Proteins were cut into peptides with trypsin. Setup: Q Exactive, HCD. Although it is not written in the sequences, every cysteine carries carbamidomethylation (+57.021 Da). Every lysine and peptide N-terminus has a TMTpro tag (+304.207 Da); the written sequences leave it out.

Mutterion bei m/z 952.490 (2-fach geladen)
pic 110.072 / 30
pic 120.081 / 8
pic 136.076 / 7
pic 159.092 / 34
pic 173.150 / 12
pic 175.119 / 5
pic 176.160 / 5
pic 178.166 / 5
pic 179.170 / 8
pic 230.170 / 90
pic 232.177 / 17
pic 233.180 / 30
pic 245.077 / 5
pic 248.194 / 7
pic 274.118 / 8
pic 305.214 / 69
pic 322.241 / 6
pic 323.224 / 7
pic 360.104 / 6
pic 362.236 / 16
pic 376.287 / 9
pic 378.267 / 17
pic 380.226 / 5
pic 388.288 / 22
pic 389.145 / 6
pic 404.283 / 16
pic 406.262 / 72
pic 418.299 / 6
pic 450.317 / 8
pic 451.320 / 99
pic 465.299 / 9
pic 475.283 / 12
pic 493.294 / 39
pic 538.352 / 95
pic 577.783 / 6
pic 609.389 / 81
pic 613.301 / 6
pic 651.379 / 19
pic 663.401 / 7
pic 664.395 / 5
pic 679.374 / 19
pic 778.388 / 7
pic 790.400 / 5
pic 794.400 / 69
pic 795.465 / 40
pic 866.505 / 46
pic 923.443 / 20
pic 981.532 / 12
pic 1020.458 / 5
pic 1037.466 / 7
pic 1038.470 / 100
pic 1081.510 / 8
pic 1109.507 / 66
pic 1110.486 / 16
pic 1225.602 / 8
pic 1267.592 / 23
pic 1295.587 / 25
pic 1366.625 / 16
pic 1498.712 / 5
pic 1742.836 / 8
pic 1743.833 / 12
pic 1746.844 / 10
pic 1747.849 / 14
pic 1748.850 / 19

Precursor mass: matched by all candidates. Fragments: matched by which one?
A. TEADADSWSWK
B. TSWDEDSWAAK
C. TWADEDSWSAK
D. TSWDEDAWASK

Selected: D, TSWDEDAWASK.

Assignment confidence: very strong, 99%
Peaks accounted for:
ion	m/z
b6	1038.470
y1	451.320
y2	538.352
y3	609.389
b1	406.262
b4	794.400
intact tag	305.214
b7	1109.507
y5	866.505
y4	795.465
b2	493.294
W immonium	159.092
b8	1295.587
a8	1267.592
b5	923.443
b3	679.374
a3	651.379
a1	378.267
b9	1366.625
b2-H2O	475.283
y6	981.532
a2	465.299
int. SW	274.118
y8	1225.602
a7	1081.510
y8++	613.301
int. DED	360.104
int. SWD	389.145
b6-H2O	1020.458
y10	1498.712
int. DE	245.077